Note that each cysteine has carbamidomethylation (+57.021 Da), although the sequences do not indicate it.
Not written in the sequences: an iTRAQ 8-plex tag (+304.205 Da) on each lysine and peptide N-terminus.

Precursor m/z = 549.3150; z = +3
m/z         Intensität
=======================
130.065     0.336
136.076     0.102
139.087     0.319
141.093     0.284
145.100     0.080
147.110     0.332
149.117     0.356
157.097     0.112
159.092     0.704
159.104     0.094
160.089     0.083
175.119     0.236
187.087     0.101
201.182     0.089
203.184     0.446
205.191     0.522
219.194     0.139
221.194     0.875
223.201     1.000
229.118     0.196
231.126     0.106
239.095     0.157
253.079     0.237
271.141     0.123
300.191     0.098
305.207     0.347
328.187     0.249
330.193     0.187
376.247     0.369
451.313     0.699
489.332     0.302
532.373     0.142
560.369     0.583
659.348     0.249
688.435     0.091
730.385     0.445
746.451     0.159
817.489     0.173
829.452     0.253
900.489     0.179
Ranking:
  AIAWAVANEQLR [99%]
Modified residues: only the fixed ones | Formula: C67[13C]7H120N21[15N]O20 | Precursor error: -1.4 ppm | Protein match: Elongation factor 1-gamma (C7M84_022687, A0A3R7NDA8) | Neutral mass: 1644.923 Da | Residues the ladder does not order: N8-L11
Interpreted peaks: Imm-W = 159.092, y1 = 175.119, b1 = 376.247, b2 = 489.332, a3 = 532.373, b3 = 560.369, y5 = 659.348, y6 = 730.385, b4 = 746.451, b5 = 817.489, y7 = 829.452, y8 = 900.489

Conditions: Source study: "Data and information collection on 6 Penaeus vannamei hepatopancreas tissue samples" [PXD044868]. The sample was taken from Penaeus vannamei. Sample details: material: hepatopancreas; treatment: white spot syndrome virus infection; time: 12 h post infection. Protease for the digest: trypsin. Tandem mass spectra were obtained on Q Exactive HF.